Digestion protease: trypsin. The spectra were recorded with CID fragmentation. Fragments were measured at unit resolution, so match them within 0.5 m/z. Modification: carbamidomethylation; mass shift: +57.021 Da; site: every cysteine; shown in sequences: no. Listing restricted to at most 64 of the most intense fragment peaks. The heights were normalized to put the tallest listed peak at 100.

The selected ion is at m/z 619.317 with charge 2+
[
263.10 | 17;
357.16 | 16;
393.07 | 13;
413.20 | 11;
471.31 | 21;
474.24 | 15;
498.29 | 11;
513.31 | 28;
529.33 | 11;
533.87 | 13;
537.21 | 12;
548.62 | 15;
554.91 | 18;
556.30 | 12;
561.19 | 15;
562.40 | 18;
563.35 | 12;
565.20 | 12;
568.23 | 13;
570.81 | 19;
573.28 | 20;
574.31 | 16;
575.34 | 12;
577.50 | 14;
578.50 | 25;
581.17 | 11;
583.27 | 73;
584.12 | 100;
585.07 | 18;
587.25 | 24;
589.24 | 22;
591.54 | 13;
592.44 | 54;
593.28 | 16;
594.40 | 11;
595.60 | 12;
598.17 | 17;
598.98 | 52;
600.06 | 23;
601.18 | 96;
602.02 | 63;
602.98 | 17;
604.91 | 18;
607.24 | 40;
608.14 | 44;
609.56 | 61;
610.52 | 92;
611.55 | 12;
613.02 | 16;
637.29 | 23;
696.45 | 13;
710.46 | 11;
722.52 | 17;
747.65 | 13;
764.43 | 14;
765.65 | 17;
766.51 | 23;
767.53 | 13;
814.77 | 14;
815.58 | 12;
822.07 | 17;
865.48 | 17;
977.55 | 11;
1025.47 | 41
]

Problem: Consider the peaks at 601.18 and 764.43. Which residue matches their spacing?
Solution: The interval measures 163.25 and matches tyrosine (Y), residue mass 163.06.

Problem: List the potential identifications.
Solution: {"LVCDLYALDR": "98%"}

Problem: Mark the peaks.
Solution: 474.24 = y4 | 513.31 = y8²⁺ | 583.27 = b5-H2O | 601.18 = b5 | 610.52 = precursor-H2O²⁺ | 637.29 = y5 | 764.43 = b6 | 865.48 = y7 | 1025.47 = y8

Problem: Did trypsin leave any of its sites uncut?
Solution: No missed sites.

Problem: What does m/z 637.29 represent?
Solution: The peak at m/z 637.29 is the ion y5, which here means the last 5 residues (YALDR), charge 1+.

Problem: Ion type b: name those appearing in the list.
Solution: b5 and b6.